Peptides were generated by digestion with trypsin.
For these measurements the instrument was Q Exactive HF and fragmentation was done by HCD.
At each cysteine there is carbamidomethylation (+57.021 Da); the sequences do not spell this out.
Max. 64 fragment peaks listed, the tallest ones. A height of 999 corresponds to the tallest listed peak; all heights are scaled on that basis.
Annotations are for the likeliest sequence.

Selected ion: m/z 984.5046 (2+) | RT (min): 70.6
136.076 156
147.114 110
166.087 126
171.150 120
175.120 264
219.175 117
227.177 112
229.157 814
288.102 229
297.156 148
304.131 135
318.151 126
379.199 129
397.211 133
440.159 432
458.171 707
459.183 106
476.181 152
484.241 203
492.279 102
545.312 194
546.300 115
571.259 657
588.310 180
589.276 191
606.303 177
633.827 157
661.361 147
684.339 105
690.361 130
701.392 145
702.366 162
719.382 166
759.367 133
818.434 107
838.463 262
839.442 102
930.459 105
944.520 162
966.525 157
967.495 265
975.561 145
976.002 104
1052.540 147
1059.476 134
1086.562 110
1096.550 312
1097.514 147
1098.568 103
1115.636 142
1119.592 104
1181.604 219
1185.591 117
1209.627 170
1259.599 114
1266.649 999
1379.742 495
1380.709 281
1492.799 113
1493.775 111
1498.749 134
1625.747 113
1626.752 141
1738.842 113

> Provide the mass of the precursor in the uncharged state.
1966.995 Da, from (m/z − 1.00728) × 2.

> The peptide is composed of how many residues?
17 amino acid residues.

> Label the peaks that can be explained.
175.120: y1, 227.177: LL internal, 288.102: b2, 458.171: b4-H2O, 476.181: b4, 571.259: b5-H2O, 588.310: y5, 589.276: b5, 633.827: y11(2+), 684.339: b6-H2O, 690.361: y12(2+), 701.392: y6, 759.367: b7, 838.463: y7, 967.495: y8, 976.002: precursor-NH3(2+), 1096.550: y9, 1209.627: y10, 1266.649: y11, 1379.742: y12, 1380.709: b12, 1492.799: y13

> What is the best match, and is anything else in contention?
(+27.99)-VCSTLLGLEEHLNALDR
Confidence in the match: 90%

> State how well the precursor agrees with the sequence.
The mass error is +8.3 ppm, as the calculated m/z is 984.4964.